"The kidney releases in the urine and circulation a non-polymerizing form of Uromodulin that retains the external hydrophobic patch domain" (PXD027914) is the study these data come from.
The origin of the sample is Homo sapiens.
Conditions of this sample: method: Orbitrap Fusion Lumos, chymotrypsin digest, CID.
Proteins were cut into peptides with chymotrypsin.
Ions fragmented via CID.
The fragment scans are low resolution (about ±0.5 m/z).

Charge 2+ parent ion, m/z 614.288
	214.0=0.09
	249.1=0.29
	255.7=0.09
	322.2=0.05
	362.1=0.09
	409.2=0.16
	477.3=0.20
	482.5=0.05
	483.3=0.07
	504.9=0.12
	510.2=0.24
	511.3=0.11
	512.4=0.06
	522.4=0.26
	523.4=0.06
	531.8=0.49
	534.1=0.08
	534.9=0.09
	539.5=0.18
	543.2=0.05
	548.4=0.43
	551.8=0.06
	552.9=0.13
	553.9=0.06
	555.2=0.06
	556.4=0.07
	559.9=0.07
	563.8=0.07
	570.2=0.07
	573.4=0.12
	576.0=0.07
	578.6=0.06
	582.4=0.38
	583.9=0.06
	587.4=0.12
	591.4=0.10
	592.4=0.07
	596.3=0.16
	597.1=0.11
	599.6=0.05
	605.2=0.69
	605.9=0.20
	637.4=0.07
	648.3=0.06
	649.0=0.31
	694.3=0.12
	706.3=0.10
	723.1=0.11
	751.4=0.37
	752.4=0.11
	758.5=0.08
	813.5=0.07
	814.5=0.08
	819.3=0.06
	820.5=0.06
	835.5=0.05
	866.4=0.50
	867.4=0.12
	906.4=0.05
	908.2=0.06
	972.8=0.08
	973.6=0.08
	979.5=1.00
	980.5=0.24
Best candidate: TM(+15.99)LDGGDLSRF (0.99)
Mods: oxidation on M2
Calculated monoisotopic mass: 1226.5601 Da
Matched intensity: 53%
Source protein: Uromodulin (UMOD, P07911)
Location: 489-499
Organism: Homo sapiens
Observed mass: 1226.561 Da
Termini: one end was not made by the enzyme
Order taken from the database: none
Fragment assignments:
b2: 249.1
y2: 322.2
b3: 362.1
y3: 409.2
b4: 477.3
y4: 522.4
y4 isotope: 523.4
b10^2: 531.8
b5: 534.1
y10^2: 563.8
parent-H2O^2: 605.2
y5: 637.4
y6: 694.3
b7: 706.3
y7: 751.4
y7 isotope: 752.4
b8: 819.3
y8: 866.4
y8 isotope: 867.4
b9: 906.4
y9: 979.5
y9 isotope: 980.5